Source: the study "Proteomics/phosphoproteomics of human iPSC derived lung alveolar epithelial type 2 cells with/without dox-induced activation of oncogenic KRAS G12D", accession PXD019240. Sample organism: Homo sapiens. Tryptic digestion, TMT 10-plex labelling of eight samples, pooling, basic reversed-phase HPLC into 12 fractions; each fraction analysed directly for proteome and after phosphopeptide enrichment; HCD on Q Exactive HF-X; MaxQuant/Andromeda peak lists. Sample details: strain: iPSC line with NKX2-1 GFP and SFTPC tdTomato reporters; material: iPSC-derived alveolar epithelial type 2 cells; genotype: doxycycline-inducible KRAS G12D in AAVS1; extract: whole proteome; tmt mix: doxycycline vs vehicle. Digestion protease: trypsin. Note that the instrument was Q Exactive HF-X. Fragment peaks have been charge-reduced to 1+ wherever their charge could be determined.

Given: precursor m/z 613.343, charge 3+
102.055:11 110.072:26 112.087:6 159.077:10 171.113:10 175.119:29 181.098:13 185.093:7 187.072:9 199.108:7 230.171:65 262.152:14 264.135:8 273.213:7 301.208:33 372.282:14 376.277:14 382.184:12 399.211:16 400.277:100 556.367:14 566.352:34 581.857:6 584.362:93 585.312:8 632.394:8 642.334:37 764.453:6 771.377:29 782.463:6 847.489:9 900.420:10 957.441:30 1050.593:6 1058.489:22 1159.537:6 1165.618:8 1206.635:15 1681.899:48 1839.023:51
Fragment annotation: y(1) (376.28) | y(3) (632.39) | y(6) (1050.59) | y(7) (1165.62) | b(8) (1206.64) | Imm-E (102.06) | Imm-R-NH3 (112.09) | cleaved tag (230.17)
First choice: K[TMT6plex]SVEDRFDQQK[TMT6plex]
Confidence: 60%
Other possibilities: [TMT6plex]-KSVEDRFDQQK[TMT6plex] (prob. 10%)
Precursor neutral mass: 1837.007 Da